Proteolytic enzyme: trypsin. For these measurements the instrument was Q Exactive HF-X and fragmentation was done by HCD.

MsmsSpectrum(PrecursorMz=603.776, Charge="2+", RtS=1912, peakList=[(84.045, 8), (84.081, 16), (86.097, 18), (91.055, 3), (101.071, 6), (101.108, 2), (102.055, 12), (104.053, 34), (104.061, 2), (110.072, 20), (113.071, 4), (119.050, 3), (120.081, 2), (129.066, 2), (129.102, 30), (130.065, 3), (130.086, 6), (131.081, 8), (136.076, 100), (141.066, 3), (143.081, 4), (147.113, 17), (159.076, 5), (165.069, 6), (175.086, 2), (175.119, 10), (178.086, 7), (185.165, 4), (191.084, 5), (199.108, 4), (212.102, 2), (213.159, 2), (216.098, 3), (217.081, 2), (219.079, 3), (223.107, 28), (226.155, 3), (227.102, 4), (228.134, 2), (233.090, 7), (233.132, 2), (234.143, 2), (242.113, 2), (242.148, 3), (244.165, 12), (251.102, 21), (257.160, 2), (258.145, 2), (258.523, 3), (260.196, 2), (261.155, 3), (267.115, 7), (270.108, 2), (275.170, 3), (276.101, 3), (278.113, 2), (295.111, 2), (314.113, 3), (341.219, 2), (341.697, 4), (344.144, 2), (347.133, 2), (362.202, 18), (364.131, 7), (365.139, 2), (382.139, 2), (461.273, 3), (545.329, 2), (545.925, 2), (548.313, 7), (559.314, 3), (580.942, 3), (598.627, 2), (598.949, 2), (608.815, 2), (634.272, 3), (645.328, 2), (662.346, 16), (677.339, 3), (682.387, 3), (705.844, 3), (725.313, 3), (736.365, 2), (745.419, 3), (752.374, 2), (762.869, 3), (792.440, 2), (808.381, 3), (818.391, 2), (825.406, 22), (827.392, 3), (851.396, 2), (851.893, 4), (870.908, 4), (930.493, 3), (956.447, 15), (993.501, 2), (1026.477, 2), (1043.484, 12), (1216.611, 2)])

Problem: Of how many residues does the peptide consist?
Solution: The peptide is 10 residues long.

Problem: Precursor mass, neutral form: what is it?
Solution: 1205.537 Da, where the mass equals 2 times (m/z − 1.00728).

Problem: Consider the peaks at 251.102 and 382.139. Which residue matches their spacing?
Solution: The residue matching the gap of 131.037 is methionine (M), residue mass 131.040.

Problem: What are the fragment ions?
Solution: {"y1": 147.113, "y2": 275.170, "y3": 362.202, "y4": 461.273, "y6": 662.346, "y7": 825.406, "y8": 956.447, "y9": 1043.484, "b2": 251.102, "b3": 382.139, "y1-H2O": 129.102, "y1-NH3": 130.086, "y2-H2O": 257.160, "y2-NH3": 258.145, "y7-NH3": 808.381, "b2-H2O": 233.090, "b3-H2O": 364.131, "a2": 223.107, "int SM-CO": 191.084, "int SQ": 216.098, "int SM": 219.079, "int MY-CO": 267.115, "int YN": 278.113, "int MY": 295.111, "immonium Q-NH3": 84.045, "immonium K-NH3": 84.081, "immonium Q": 101.071, "immonium K": 101.108, "immonium M": 104.053, "immonium Y": 136.076}

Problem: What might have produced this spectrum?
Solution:
1) YSMYNSVSQK, confident, 99%

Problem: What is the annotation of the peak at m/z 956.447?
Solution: Ion: y8. m/z: 956.447. Corresponds to the last 8 residues (MYNSVSQK), charge 1+.